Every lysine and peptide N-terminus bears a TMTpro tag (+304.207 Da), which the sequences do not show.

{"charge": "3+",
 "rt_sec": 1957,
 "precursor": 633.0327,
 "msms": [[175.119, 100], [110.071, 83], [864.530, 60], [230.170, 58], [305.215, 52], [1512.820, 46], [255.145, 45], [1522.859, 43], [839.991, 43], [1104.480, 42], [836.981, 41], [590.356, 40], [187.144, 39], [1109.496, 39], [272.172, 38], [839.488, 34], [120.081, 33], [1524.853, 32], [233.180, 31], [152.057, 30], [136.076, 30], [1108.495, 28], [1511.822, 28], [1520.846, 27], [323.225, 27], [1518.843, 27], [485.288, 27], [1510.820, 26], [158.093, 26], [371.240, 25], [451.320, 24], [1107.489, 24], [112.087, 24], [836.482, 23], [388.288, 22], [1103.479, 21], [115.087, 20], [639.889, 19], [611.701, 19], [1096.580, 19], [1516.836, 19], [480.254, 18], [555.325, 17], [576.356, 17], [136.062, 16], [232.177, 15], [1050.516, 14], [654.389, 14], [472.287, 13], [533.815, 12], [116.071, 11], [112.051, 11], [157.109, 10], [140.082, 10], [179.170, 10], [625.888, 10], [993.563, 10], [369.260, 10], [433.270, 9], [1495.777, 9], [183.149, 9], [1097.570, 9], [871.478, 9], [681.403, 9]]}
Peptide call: KCEPIVM[+15.9949]TVPR
Match confidence: 99%
Chemical formula: C71[13C]14H147N17[15N]4O22S2
Calculated mass: 1896.0822 Da
Backbone bonds with an ion: 9 of 10
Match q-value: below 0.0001
Source protein: Coronin-1B (CORO1B, Q9BR76)
Residues: 344-354
Organism: Homo sapiens
Measured neutral mass: 1896.076 Da
Order not fixed by the main ion series: C2-E3
Assigned peaks: y1 +R 175.119, y2 +P 272.172, y3 +V 371.240, y4 +T 472.287, b1²⁺ +K 369.260, b3²⁺ +CE 485.288, b4²⁺ +P 533.815, b5²⁺ +I 590.356, b6²⁺ +V 639.889, y1-H2O 157.109, y1-NH3 158.093, y2-NH3 255.145, y5-CH4SO 555.325, y6-CH4SO 654.389, y8-CH4SO 864.530, y10-CH4SO 1096.580, precursor-CH4SO³⁺ 611.701, Imm-R-NH3 112.087, intact tag 305.215

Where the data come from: Sample source (organism): Homo sapiens. Recorded for this sample: strain: LNCaP; material: nuclear lysate. Proteins were cut into peptides with trypsin. Data were collected with HCD fragmentation on Orbitrap Exploris 480.